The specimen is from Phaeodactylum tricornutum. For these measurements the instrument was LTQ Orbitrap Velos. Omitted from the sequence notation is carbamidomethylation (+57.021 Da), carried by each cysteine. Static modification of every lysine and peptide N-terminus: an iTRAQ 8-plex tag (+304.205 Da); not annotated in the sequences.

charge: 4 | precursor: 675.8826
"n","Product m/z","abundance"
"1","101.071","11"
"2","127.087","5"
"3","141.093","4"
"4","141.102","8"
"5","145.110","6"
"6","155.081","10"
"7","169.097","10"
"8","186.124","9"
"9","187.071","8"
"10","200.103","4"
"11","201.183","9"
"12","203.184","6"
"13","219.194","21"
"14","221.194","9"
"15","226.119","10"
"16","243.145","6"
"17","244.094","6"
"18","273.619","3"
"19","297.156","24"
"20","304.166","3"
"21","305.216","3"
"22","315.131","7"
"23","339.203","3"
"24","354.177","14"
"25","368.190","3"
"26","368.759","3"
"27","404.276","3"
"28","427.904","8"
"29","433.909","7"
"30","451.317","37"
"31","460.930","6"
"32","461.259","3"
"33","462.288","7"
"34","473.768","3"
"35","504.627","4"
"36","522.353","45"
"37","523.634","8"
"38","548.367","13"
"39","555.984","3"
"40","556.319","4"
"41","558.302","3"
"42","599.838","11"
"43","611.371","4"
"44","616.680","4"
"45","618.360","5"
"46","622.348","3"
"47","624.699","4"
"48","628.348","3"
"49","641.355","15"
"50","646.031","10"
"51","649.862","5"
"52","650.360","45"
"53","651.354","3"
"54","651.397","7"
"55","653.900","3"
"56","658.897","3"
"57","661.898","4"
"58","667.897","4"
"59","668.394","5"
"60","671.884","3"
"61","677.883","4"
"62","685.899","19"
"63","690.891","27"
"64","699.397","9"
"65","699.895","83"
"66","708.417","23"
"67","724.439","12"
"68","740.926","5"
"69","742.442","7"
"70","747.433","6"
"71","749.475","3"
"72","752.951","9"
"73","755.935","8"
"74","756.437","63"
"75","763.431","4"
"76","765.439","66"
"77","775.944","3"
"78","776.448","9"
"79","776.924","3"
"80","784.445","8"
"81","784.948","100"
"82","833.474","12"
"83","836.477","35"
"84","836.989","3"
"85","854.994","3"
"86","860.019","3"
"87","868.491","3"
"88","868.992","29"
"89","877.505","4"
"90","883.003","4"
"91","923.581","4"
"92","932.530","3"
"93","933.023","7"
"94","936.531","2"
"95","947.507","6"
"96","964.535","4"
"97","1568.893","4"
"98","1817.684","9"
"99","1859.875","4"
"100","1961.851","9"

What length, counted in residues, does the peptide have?
Number of residues: 18.

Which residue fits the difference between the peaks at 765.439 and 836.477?
The interval measures 71.038 and matches alanine (A), residue mass 71.037.

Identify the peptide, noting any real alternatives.
KADM[Oxidation]QTVLGPAQAGGEAK
Assignment confidence: 0.99
Lower-ranked matches: nothing close

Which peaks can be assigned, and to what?
784.948	b9++
699.895	b7++
765.439	y5
756.437	b8++
650.360	b6++
522.353	y2
451.317	y1
836.477	y6
868.992	b11++
690.891	b7-H2O++
297.156	internal PAQ
708.417	y4
641.355	b6-H2O++
354.177	internal GPAQ
833.474	b10++
599.838	b5++
101.071	imm. Q
226.119	internal GPA
155.081	internal GP
169.097	internal PA
141.102	internal PA-CO
187.071	internal AD
462.288	b3++
651.397	y3
933.023	b12++
315.131	internal AGGE
747.433	y5-H2O
244.094	internal GGE
947.507	y7-NH3
127.087	internal GP-CO
200.103	internal AQ
964.535	y7
1568.893	b9
923.581	b3
473.768	y7-H2O++
368.190	internal PAQA
305.216	tag ion
775.944	b9-H2O++
558.302	y9-NH3++
339.203	internal LGPA

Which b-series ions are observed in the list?
b3, b5, b6, b7, b8, b9, b10, b11 and b12.

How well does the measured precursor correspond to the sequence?
Calculated m/z 675.8834 implies an error of -1.2 ppm.